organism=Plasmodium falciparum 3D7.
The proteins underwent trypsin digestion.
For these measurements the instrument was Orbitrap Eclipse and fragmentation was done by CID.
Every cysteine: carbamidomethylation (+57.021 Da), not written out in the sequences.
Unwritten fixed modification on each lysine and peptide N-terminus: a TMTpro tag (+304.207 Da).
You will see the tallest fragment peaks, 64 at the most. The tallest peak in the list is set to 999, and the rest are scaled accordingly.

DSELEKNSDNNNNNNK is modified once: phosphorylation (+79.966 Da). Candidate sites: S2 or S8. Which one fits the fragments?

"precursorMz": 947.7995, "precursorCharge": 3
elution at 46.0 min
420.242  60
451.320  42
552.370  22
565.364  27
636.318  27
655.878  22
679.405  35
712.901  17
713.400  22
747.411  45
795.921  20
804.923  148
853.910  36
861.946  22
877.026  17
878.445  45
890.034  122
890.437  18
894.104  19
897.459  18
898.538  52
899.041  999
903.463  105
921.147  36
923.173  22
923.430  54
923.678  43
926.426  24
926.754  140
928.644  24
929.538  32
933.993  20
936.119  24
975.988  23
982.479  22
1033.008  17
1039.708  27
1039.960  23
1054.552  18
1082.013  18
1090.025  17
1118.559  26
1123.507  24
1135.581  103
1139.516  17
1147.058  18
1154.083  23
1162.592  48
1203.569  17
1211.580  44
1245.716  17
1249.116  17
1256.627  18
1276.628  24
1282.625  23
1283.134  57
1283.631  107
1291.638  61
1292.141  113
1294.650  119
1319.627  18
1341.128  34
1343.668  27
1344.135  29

The modification sits at S8, so the peptide is DSELEKNS(ph)DNNNNNNK. Placement on S8 fits b3 at 636.318, b6^2 at 655.878 and b5 at 878.445; placement on S2 does not.

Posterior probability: 0.99
Assigned peaks:
- 804.923: b9-H3PO4^2
- 1135.581: y7
- 420.242: b1
- 1162.592: y15-H3PO4^2
- 878.445: b5
- 747.411: b8-H3PO4^2
- 1211.580: y15^2
- 451.320: y1
- 853.910: b9^2
- 679.405: y3
- 636.318: b3
- 565.364: y2
- 1118.559: y7-NH3
- 975.988: b12-H3PO4^2
- 861.946: b10-H3PO4^2
- 713.400: b7^2 iso1
- 655.878: b6^2
- 982.479: y11^2
- 1147.058: b15-H3PO4^2
- 1054.552: y13-H3PO4^2
- 1319.627: y9-H3PO4
- 1033.008: b13-H3PO4^2
- 1090.025: b14-H3PO4^2
- 712.901: b7^2